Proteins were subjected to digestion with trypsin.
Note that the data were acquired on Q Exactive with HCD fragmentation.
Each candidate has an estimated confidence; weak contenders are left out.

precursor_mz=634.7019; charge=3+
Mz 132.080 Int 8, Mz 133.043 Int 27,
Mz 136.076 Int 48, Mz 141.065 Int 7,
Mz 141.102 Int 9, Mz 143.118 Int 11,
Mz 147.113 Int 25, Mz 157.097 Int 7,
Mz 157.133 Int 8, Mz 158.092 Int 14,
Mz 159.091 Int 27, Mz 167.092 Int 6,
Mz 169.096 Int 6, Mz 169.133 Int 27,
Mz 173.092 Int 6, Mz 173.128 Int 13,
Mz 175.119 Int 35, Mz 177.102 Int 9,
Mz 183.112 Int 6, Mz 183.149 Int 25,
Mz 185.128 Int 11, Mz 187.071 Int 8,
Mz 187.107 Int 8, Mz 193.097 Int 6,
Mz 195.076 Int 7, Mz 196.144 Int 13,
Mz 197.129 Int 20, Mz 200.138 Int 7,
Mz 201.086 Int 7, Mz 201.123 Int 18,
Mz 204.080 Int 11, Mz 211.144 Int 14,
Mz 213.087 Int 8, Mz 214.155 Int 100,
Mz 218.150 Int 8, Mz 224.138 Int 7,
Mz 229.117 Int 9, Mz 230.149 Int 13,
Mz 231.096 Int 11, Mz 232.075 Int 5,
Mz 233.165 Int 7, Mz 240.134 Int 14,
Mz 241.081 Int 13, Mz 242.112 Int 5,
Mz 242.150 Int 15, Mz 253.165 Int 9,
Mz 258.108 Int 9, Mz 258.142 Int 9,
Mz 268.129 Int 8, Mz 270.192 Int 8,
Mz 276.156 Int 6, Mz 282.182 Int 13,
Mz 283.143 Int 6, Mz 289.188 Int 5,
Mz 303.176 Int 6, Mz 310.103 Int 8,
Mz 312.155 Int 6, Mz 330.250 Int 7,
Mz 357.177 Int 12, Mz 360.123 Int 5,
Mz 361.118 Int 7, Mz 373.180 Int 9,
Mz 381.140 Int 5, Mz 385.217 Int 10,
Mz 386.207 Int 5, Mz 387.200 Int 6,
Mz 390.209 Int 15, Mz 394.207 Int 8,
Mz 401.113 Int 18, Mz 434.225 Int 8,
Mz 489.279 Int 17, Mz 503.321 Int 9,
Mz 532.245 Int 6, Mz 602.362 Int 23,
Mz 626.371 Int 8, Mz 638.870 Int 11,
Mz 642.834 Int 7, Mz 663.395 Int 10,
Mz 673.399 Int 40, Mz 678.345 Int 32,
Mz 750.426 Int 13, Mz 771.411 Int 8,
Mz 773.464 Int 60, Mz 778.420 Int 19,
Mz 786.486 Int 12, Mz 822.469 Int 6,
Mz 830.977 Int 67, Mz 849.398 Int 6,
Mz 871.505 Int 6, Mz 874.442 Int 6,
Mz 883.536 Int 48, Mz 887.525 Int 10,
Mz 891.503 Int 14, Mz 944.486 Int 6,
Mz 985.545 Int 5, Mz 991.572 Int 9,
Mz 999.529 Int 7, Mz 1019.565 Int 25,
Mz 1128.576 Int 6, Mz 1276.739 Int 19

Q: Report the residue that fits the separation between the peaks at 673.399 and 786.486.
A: Between the peaks lies a gap of 113.087, matching leucine or isoleucine (L/I), for which the residue mass is 113.084.

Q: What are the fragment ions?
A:
175.12  y1
303.18  y3
390.21  y4
489.28  y5
602.36  y6
673.40  y7
786.49  y8
883.54  y9
1276.74  y13
638.87  y13 2+
773.46  y15 2+
830.98  y16 2+
887.53  y17 2+
242.15  b2
357.18  b3
891.50  b8
1019.57  b9
158.09  y1-NH3
373.18  y4-NH3
822.47  y16-NH3 2+
224.14  b2-H2O
214.16  a2
991.57  a9
141.10  int PA-CO
157.13  int LA-CO
169.10  int PA
183.15  int PL-CO
185.13  int LA
187.11  int VS
201.12  int LD-CO
211.14  int PL
229.12  int LD
270.19  int IR
282.18  int PLA
385.22  int DIR
394.21  int PPAQ

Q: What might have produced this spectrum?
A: [Carbamidomethyl]-ALDIRPPAQPLALVSGAR (prob. 0.85); else anything else (prob. 0.15)

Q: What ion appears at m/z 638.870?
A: The ion y13 2+ gives the peak at m/z 638.870; it corresponds to the last 13 residues (PPAQPLALVSGAR), charge 2+.